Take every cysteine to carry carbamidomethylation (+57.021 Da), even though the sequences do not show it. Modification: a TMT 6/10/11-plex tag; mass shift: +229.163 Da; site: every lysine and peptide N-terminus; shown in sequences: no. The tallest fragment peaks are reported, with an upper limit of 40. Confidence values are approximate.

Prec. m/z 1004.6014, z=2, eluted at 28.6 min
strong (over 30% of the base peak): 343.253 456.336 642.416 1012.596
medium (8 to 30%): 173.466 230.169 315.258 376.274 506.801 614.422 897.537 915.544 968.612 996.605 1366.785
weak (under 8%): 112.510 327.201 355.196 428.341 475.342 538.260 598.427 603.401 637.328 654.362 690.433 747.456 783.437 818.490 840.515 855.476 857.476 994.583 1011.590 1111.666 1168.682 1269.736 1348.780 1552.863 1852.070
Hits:
1) IIWPTGVPPAGSQVK - 99%
Modified residues: only the fixed ones | Calculated mass: 2007.1923 Da | Backbone bonds with an ion: 14 of 14 | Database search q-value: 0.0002 | From protein: Bys1 family protein (CTHT_0027570, G0S763) | Order not shown by the fragments: none
Ion assignments:
230.169	intact tag
315.258	a1
343.253	b1
355.196	internal PTGV
376.274	y1
428.341	a2
456.336	b2
475.342	y2
506.801	y8(2+)
538.260	internal PPAGSQ
603.401	y3
614.422	a3
642.416	b3
690.433	y4
747.456	y5
818.490	y6
840.515	b5
897.537	b6
915.544	y7
968.612	a7
994.583	y8-18
996.605	b7
1012.596	y8
1111.666	y9
1168.682	y10
1269.736	y11
1348.780	y12-18
1366.785	y12
1552.863	y13

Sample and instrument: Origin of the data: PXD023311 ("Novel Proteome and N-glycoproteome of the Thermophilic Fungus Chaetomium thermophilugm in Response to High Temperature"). Sample origin: Thermochaetoides thermophila. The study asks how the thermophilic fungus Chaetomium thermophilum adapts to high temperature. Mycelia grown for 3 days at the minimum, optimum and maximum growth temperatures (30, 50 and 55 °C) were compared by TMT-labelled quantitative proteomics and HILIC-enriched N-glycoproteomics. The sample: strain: CGMCC 3.17990; material: mycelium; medium: CCM medium; time: 3 days growth; temperature: 30, 50 and 55 °C mixed in one TMT set; fraction: 14. The digest was prepared with trypsin. Precursors were fragmented using HCD; instrument: Q Exactive Plus.